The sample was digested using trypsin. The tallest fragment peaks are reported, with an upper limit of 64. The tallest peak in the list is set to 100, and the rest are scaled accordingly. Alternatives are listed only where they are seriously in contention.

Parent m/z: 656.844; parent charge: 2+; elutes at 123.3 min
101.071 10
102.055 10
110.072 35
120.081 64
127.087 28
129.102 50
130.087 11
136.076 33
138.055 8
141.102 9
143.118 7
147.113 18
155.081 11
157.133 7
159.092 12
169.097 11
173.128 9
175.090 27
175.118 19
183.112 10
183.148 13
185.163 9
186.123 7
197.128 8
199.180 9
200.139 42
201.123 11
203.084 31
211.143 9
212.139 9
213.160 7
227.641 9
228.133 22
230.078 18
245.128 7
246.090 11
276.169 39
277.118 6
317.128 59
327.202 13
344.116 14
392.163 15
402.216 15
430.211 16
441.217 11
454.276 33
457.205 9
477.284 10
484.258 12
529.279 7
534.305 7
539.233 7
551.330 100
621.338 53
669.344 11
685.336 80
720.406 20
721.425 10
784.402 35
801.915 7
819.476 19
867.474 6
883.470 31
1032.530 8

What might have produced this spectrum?
  AMNIVVPFM(ox)FK: 0.99

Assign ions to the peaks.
{"y1": 147.113, "y3": 441.217, "y5": 685.336, "y6": 784.402, "y7": 883.470, "b2": 203.084, "b3": 317.128, "b4": 430.211, "b5": 529.279, "y1-H2O": 129.102, "y1-NH3": 130.087, "y2-H2O": 276.169, "y5-CH4SO": 621.338, "y6-CH4SO": 720.406, "y7-CH4SO": 819.476, "a2": 175.090, "a4": 402.216, "internal NIV": 327.202, "internal PFM(ox)": 392.163, "internal PFM(ox)F": 539.233, "Imm-F": 120.081}

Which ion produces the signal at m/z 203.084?
The peak at m/z 203.084 is assigned to b2, which represents the first 2 residues (AM), charge 1+.